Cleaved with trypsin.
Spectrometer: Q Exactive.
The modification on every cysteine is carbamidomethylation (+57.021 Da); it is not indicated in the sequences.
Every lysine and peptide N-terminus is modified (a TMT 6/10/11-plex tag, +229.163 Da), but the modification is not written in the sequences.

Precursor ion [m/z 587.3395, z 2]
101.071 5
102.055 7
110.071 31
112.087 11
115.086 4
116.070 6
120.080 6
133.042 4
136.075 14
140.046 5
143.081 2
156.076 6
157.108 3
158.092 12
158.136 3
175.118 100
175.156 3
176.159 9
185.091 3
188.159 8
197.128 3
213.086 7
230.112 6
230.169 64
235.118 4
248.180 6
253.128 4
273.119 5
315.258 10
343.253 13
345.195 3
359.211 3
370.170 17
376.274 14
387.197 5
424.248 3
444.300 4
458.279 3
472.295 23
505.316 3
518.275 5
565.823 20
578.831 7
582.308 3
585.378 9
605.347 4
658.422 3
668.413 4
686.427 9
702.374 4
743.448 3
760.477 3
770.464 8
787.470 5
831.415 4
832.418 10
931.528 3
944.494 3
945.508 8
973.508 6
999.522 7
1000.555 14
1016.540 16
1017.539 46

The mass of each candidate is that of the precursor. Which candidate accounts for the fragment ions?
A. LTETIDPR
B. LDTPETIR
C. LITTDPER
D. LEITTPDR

D (LEITTPDR). Compare the matched b and y ions: 6 for A, 4 for B, 4 for C and 9 for D.

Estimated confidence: confident, 99%
Marked peaks: 175.118 is y1; 387.197 is y3; 702.374 is y6; 831.415 is y7; 343.253 is b1; 472.295 is b2; 585.378 is b3; 686.427 is b4; 787.470 is b5; 157.108 is y1-H2O; 158.092 is y1-NH3; 273.119 is y2-NH3; 370.170 is y3-NH3; 668.413 is b4-H2O; 315.258 is a1; 444.300 is a2; 102.055 is immonium E; 112.087 is immonium R-NH3; 230.169 is whole tag